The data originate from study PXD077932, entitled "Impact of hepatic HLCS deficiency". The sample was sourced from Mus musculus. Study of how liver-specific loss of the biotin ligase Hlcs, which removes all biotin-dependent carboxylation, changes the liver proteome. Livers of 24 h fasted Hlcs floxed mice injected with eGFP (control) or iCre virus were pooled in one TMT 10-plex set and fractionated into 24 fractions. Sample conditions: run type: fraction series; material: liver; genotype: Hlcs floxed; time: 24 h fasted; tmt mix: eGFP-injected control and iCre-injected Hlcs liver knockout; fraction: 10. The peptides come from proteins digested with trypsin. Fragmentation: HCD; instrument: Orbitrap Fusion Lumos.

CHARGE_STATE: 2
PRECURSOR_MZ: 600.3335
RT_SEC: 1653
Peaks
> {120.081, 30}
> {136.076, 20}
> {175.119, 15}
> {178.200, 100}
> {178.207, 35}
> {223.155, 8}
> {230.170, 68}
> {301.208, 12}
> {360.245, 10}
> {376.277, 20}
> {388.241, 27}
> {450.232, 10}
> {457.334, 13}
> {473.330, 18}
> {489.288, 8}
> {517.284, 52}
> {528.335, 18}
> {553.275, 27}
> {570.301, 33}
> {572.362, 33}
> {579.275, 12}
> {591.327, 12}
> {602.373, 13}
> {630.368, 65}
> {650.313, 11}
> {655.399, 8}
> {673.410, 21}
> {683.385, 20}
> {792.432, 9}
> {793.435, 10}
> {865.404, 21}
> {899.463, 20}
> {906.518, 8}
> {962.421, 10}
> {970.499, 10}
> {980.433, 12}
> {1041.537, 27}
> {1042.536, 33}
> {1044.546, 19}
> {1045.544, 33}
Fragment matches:
175.119  y1
570.301  y6
683.385  y7
899.463  y9
450.232  y9++
301.208  b1
388.241  b2
517.284  b3
630.368  b4
553.275  y6-NH3
360.245  a2
489.288  a3
602.373  a4
591.327  parent-H2O++
230.170  whole tag
Peptide candidates:
#1 [+229.1629]-ASELPPGSGR: 99%
Molecular formula: C48[13C]4H87N14[15N]O17
Calculated monoisotopic mass: 1198.6509 Da
Error: +1.3 ppm
Intensity explained: 42%
Backbone bonds with an ion: 5 of 9
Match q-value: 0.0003
Organism: Mus musculus
Neutral mass: 1198.652 Da
Residues whose order the peaks leave open: P5-G9